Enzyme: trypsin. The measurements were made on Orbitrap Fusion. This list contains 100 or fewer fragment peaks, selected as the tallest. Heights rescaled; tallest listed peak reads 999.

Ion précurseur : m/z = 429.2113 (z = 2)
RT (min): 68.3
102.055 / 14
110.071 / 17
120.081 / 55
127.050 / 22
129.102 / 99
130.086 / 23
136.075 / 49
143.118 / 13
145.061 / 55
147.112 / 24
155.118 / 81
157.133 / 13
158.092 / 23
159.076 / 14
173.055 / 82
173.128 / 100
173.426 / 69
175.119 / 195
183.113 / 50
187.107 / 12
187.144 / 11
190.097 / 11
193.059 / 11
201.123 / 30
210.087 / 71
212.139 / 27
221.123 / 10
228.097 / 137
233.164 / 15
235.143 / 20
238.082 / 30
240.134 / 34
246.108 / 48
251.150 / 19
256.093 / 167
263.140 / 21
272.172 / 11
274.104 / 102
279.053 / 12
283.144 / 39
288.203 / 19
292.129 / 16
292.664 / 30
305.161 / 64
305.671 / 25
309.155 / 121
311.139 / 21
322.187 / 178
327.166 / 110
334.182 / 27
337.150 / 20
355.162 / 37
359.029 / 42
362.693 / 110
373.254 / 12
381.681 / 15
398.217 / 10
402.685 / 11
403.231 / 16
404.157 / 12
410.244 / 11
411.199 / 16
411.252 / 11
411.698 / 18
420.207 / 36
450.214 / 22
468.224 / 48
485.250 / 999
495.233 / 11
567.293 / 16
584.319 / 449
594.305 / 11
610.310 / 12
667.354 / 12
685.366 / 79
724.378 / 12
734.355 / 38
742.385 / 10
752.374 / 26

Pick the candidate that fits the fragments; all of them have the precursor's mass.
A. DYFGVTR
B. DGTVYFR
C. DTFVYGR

The answer is B.

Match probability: 0.99
Fragment annotation:
175.119,y1+
322.187,y2+
485.250,y3+
584.319,y4+
292.664,y4++
685.366,y5+
742.385,y6+
173.055,b2+
274.104,b3+
158.092,y1-NH3+
305.161,y2-NH3+
468.224,y3-NH3+
567.293,y4-NH3+
667.354,y5-H2O+
334.182,y5-H2O++
724.378,y6-H2O+
362.693,y6-H2O++
256.093,b3-H2O+
355.162,b4-H2O+
145.061,a2+
246.108,a3+
420.207,precursor-H2O++
159.076,internal-GT
173.128,internal-TV-CO
183.113,internal-TV-H2O
201.123,internal-TV
235.143,internal-VY-CO
263.140,internal-VY
283.144,internal-YF-CO
311.139,internal-YF
120.081,immonium F
136.075,immonium Y